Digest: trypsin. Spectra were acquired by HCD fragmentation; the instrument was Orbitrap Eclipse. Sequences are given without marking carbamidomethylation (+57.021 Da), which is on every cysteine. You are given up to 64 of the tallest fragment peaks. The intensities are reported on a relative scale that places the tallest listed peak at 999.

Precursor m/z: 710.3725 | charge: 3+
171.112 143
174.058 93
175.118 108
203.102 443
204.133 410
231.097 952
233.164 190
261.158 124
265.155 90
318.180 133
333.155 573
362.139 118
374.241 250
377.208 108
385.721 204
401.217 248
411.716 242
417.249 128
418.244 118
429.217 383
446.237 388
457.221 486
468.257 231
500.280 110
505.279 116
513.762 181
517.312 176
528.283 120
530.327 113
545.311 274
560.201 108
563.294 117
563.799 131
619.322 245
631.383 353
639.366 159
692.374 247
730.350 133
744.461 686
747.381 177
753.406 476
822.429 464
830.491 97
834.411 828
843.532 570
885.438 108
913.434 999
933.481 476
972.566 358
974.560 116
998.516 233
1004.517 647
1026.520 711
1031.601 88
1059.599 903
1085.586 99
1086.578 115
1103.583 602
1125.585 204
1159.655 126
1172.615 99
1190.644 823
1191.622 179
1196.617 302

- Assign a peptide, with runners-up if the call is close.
  #1 [+42.0106]-MVRPLNCIVAVSQNMGIGK [99%]

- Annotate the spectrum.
  171.112: internal-VA | 174.058: b_1 | 204.133: y_2 | 374.241: y_4 | 377.208: b_6^2+ | 457.221: b_7^2+ | 505.279: y_5 | 513.762: b_8^2+ | 563.294: b_9^2+ | 563.799: b_9^2+ M+1 | 619.322: y_6 | 639.366: b_5 | 730.350: y_7-NH3 | 747.381: y_7 | 753.406: b_6 | 834.411: y_8 | 885.438: a_7 | 913.434: b_7 | 933.481: y_9 | 1004.517: y_10 | 1026.520: b_8 | 1103.583: y_11 | 1125.585: b_9 | 1196.617: b_10

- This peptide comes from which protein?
  Dihydrofolate reductase (DHFR, Q2MH30), residues 1 to 19.

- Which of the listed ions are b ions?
  b1, b5, b6, b7, b8, b9 and b10.